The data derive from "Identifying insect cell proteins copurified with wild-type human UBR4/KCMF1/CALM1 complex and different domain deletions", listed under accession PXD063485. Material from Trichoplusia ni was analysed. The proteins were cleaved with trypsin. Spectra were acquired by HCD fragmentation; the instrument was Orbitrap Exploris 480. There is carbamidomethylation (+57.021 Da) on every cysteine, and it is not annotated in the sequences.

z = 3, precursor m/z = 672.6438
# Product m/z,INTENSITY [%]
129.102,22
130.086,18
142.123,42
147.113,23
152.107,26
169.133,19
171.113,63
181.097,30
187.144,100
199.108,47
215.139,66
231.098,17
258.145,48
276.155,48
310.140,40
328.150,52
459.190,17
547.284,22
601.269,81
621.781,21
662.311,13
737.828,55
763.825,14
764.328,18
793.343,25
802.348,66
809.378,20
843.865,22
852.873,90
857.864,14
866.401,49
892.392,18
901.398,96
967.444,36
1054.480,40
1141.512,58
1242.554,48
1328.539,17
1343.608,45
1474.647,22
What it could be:
- LTPTEMTTSSTGFDRDEK, probability 0.99
Mods: none
Share of listed intensity explained: 90%
Bond coverage: 15 of 17
From protein: Chromodomain-helicase-DNA-binding protein 7 (LOC113501251, A0A7E5WBN9)
Neutral mass: 2014.910 Da
Residues the ladder does not order: L1-T2, R15-D16
Fragment assignments: {"129.102": "y1-H2O", "130.086": "y1-NH3", "147.113": "y1", "171.113": "int TP-CO", "181.097": "int TP-H2O", "187.144": "a2", "199.108": "int TP", "215.139": "b2", "231.098": "int TE", "258.145": "y2-H2O", "276.155": "y2", "310.140": "int PTE-H2O", "328.150": "int PTE", "459.190": "int PTEM", "547.284": "y4", "601.269": "y16³⁺", "621.781": "y11²⁺", "662.311": "y5", "737.828": "y13²⁺", "793.343": "y14-H2O²⁺", "802.348": "y14²⁺", "809.378": "y6", "843.865": "y15-H2O²⁺", "852.873": "y15²⁺", "866.401": "y7", "892.392": "y16-H2O²⁺", "901.398": "y16²⁺", "967.444": "y8", "1054.480": "y9", "1141.512": "y10", "1242.554": "y11", "1343.608": "y12", "1474.647": "y13"}